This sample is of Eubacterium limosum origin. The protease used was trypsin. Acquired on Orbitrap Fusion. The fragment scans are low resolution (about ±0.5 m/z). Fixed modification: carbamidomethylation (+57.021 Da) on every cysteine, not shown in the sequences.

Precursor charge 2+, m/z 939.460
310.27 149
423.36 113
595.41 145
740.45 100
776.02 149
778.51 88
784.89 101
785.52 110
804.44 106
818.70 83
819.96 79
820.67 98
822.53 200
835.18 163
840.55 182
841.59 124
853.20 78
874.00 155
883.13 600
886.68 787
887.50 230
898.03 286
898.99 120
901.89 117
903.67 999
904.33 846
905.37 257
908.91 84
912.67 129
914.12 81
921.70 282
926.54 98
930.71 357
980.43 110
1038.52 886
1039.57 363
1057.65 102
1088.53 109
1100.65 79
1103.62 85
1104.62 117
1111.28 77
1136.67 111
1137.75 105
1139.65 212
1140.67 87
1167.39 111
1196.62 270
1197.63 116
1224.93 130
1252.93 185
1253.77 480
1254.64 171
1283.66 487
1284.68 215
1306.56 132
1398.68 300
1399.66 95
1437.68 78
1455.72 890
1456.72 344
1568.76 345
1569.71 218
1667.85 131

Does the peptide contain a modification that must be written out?
Modifications to report: none.

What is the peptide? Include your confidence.
LPVIGDSGTPYEEELMK [0.99]

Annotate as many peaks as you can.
{"y13": 1455.72, "y8": 1038.52, "y16^2+": 883.13, "y11": 1283.66, "y8 M+1": 1039.57, "precursor-H2O^2+": 930.71, "y14": 1568.76, "y13 M+1": 1456.72, "y12": 1398.68, "y10": 1196.62, "y14 M+1": 1569.71, "y11 M+1": 1284.68, "y9": 1139.65, "b9-H2O": 822.53, "b9": 840.55, "y16-H2O^2+": 874.00, "b3": 310.27, "y14-H2O^2+": 776.02, "b6": 595.41, "y15": 1667.85, "b9 M+1": 841.59, "y10 M+1": 1197.63, "b4": 423.36, "y14^2+": 784.89, "y12 M+1": 1399.66, "y6": 778.51, "y9 M+1": 1140.67, "b11": 1100.65, "y13-H2O": 1437.68}

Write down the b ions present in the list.
b3, b4, b6, b9 and b11.

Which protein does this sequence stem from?
Iron ABC transporter substrate-binding protein (PTZ04_09190, A0ABT5UNB2), residues 104 to 120; number of other genes with the same peptide: 2.

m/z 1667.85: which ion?
m/z 1667.85 is assigned as y15, that is, the last 15 residues (VIGDSGTPYEEELMK), charge 1+.